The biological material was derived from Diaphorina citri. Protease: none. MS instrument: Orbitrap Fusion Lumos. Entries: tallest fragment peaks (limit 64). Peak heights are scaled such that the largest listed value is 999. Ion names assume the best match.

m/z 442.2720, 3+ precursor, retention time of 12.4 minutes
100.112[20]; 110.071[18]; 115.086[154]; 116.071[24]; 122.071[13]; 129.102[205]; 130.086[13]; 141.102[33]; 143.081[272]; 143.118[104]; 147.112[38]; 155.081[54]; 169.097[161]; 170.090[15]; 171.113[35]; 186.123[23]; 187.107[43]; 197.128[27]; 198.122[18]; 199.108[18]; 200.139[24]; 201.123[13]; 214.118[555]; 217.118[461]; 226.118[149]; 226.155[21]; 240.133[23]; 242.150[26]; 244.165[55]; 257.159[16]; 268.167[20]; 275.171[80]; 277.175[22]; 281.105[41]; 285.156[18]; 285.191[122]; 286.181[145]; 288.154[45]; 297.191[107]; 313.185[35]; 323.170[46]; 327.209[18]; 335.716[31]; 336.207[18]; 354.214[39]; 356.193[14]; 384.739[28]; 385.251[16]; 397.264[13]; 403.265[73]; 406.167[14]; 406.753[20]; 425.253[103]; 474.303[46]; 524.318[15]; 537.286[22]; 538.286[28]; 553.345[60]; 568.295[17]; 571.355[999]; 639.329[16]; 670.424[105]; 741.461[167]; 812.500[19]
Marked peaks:
147.112 → y(1)
275.171 → y(3)
403.265 → y(4)
670.424 → y(7)
335.716 → y(7)++
741.461 → y(8)
812.500 → y(9)
406.753 → y(9)++
186.123 → b(2)
257.159 → b(3)
385.251 → b(4)
129.102 → y(1)-H2O
130.086 → y(1)-NH3
200.139 → y(2)-H2O
201.123 → y(2)-NH3
169.097 → b(2)-NH3
240.133 → b(3)-NH3
425.253 → b(5)-NH3
Best candidate: KGAKGAAAAPVKGAK
Estimated probability: 99%
PTMs: none | Molecular formula: C58H105N19O16 | Explained intensity: 22% | Backbone bonds with an ion: 9 of 14 | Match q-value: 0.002 | Organism: Diaphorina citri | Neutral mass: 1323.794 Da | Stretches of unproven order: K1-G2, G5-A6, A9-V11, G13-A14